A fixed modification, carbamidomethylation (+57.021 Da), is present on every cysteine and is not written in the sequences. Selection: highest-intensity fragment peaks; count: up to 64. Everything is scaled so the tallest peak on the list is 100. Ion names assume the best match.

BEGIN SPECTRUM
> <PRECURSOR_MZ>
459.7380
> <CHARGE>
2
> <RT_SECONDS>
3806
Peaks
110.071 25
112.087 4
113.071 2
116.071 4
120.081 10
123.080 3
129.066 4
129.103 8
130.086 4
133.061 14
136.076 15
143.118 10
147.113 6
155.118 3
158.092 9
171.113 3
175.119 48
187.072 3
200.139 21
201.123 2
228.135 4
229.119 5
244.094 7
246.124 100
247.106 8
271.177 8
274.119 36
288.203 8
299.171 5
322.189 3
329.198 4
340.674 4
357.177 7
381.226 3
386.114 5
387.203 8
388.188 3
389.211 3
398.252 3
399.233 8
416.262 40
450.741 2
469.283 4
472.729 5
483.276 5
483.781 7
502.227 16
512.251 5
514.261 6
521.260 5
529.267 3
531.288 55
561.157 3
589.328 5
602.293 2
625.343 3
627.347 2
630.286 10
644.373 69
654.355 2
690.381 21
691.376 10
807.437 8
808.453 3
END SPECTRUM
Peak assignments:
644.373,y5
531.288,y4
175.119,y1
416.262,y3
136.076,Imm-Y
158.092,y1-NH3
247.106,a2
271.177,y2-NH3
399.233,y3-NH3
288.203,y2
807.437,y6
357.177,int(LDQ)
514.261,y4-NH3
112.087,Imm-R-NH3
398.252,y3-H2O
388.188,b3
627.347,y5-NH3
Candidate: [-17.0265]-QYLDQIR 0.99
Modifications: cyclisation to pyroglutamate on the N-terminus; Mass error: +0.8 ppm; Share of listed intensity explained: 42%; Bonds covered: 6 of 6; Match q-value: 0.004; Protein's organism: Mus musculus

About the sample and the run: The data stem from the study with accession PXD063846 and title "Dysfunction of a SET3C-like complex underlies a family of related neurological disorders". Sampled organism(s): Mus musculus. The sample: strain: Flp-In T-REx 293; material: cells; genotype: TBLR1 knockout; treatment: bait: wild-type TBLR1-mCherry. The digesting enzyme was trypsin. Fragmentation used: HCD.